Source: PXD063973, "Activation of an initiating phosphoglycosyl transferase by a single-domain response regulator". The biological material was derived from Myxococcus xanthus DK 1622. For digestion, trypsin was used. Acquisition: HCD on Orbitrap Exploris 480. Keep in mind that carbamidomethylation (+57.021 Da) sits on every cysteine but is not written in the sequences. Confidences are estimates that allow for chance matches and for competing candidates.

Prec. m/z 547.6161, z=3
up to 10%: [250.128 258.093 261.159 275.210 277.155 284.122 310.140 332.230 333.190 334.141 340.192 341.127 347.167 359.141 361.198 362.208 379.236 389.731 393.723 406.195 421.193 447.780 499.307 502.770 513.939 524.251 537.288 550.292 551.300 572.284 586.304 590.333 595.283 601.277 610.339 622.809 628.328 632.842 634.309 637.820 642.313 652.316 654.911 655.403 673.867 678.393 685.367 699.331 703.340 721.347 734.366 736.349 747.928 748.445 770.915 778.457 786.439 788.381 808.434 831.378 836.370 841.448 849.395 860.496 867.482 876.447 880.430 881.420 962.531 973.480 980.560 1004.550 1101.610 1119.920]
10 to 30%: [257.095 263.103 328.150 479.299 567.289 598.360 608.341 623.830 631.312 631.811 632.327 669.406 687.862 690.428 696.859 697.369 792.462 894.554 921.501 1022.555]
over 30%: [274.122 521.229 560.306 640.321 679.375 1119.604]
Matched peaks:
- 275.210: y2 +KK
- 332.230: y3 +G
- 479.299: y4 +F
- 608.341: y5 +E
- 679.375: y6 +A
- 340.192: y6²⁺
- 792.462: y7 +I
- 921.501: y8 +E
- 1022.555: y9 +T
- 1119.604: y10 +P
- 560.306: y10²⁺
- 640.321: y11²⁺ +C
- 696.859: y12²⁺ +I
- 362.208: b3 +TFI
- 590.333: y5-H2O
- 1004.550: y9-H2O
- 502.770: y9-H2O²⁺
- 551.300: y10-H2O²⁺
- 631.312: y11-H2O²⁺
- 631.811: y11-NH3²⁺
- 687.862: y12-H2O²⁺
- 601.277: b5-H2O
- 831.378: b7-H2O
- 258.093: internal-CP
- 261.159: internal-FI
- 274.122: internal-IC
- 310.140: internal-PTE-H2O
- 328.150: internal-PTE
- 333.190: internal-FGK
- 334.141: internal-EFG
- 341.127: internal-CPT-H2O
- 359.141: internal-CPT
- 421.193: internal-FIC
Candidate sequences: {"TFICPTEIAEFGKK": "99%"}
PTMs: only the fixed ones; Formula: C75H117N17O22S; Monoisotopic mass: 1639.8280 Da; Precursor mass error: -0.9 ppm; Explained intensity: 58%; Bond coverage: 11 of 13; Source protein: Alkyl hydroperoxide reductase C (ahpC, Q1DC07); Position in protein: 48-61; Taxon: Myxococcus xanthus; Residues whose order the peaks leave open: T1-F2